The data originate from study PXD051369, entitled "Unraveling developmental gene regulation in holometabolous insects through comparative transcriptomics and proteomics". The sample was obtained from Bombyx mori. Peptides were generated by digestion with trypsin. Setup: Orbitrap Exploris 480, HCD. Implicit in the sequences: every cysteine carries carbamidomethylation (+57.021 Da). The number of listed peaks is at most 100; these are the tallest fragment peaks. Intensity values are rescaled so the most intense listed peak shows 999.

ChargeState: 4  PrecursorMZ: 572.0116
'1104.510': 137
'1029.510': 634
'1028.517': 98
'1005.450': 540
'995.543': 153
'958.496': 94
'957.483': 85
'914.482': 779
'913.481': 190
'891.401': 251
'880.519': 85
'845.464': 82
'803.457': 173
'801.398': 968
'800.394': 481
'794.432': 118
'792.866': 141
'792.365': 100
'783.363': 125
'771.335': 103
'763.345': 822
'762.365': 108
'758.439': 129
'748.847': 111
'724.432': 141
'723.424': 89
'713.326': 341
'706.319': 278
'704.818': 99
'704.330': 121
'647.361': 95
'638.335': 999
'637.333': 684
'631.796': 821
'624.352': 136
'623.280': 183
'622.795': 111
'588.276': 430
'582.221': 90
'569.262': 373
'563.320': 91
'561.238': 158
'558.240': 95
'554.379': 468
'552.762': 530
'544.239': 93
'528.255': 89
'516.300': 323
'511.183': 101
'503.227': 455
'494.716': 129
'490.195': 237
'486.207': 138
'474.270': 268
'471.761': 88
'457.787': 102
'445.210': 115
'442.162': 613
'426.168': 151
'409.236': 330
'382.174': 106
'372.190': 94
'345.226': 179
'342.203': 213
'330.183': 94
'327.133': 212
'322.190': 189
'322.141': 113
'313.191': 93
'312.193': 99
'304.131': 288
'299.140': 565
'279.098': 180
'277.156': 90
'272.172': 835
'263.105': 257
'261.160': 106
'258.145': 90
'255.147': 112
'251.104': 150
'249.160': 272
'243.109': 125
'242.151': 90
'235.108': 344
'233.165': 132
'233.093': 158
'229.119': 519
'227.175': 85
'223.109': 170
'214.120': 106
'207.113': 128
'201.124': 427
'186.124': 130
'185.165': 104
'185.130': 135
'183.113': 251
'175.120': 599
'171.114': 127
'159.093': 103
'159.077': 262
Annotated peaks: 175.12 is y1 | 255.15 is y2-NH3 | 258.15 is int SAV | 272.17 is y2 | 299.14 is a2 | 304.13 is int SAY-H2O | 322.14 is int SAY | 327.13 is b2 | 372.19 is int SAVN | 382.17 is y6^2 | 409.24 is y3 | 426.17 is int YDF | 442.16 is b3 | 494.72 is y8-NH3^2 | 503.23 is y8^2 | 552.76 is y9^2 | 569.26 is y4 | 588.28 is y10^2 | 622.80 is y11-H2O^2 | 623.28 is y11-NH3^2 | 631.80 is y11^2 | 704.33 is y12-H2O^2 | 704.82 is y12-NH3^2 | 706.32 is y5 | 713.33 is y12^2 | 748.85 is y13^2 | 763.35 is y6 | 771.34 is b6-H2O | 783.36 is y14-H2O^2 | 792.37 is y14^2 | 792.87 is y14^2 M+1 | 891.40 is y7 | 1005.45 is y8 | 1104.51 is y9
What it could be:
1. YYDFLSAYSAVNQGHCHPR, probability 99%
Modifications: only the fixed ones; Matched intensity: 42%; Bond coverage: 16 of 18; Order not fixed by the main ion series: F4-L5